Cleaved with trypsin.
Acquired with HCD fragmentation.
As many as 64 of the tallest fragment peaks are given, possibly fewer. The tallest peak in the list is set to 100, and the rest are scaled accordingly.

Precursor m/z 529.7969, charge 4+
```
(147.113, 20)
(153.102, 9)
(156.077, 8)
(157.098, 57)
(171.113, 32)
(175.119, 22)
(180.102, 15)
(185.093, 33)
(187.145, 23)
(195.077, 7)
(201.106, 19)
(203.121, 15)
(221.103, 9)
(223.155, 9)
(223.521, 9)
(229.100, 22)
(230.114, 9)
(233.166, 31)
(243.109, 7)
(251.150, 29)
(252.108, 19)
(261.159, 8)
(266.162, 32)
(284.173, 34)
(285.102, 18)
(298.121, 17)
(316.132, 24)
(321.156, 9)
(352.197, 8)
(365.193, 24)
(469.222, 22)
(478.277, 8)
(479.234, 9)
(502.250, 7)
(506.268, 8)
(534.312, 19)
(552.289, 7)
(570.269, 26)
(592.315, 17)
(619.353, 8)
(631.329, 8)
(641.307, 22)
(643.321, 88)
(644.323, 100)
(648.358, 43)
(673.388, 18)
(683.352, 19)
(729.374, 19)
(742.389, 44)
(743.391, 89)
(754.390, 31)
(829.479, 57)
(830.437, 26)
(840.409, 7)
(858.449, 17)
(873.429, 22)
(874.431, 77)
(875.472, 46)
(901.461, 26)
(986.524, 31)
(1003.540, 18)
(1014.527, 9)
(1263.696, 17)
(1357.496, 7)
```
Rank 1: VATIHM(ox)AIFIQNINHLHK [0.90]
Modified residues: oxidation on M6 | Formula: C96H154N28O24S | Theoretical neutral mass: 2115.1411 Da | Precursor mass error: +8.2 ppm | Intensity explained: 21% | Bond coverage: 8 of 17 | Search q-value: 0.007 | Protein: GTP pyrophosphokinase (relA, O54408) | Residues: 698-715 | Species: Bacillus subtilis
Peaks accounted for: y1 at 147.113, y2 at 284.173, y4 at 534.312, y5 at 648.358, y7 at 875.472, y8 at 1003.540, y10 at 1263.696, b2 at 171.113, y2-H2O at 266.162, y5-NH3 at 631.329, y7-NH3 at 858.449, y8-NH3 at 986.524, b2-H2O at 153.102